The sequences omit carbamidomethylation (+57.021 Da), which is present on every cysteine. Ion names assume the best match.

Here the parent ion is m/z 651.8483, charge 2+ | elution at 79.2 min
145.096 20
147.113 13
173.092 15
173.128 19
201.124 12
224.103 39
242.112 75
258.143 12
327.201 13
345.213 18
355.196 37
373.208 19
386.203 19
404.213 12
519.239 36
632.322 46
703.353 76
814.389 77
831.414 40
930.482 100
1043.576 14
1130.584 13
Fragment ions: y8 at 930.482, y7-NH3 at 814.389, y6 at 703.353, b3-H2O at 242.112, y5 at 632.322, y7 at 831.414, b4-H2O at 355.196, y4 at 519.239, a2 at 145.096, int SL-CO at 173.128, b4 at 373.208, y3-H2O at 386.203, a4 at 345.213, b2 at 173.092, y9 at 1043.576, y1 at 147.113, y10 at 1130.584, y3 at 404.213, int SL at 201.124, y2-NH3 at 258.143
Top candidate: ATSLVQALDEQK (near certain)
Mods: none; Formula: C55H95N15O21; Error: -0.5 ppm; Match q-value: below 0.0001; Organism: Chlamydomonas reinhardtii; Observed mass: 1301.682 Da; Order taken from the database: A1-T2, E10-Q11

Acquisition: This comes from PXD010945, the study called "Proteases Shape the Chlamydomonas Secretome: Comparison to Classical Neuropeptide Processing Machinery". Organism(s): Chlamydomonas reinhardtii. Recorded for this sample: material: soluble secretome of mating gametes; extract: SDS-PAGE gel slice, tryptic digest. Digest: trypsin. Mass spectrometer: Orbitrap Fusion.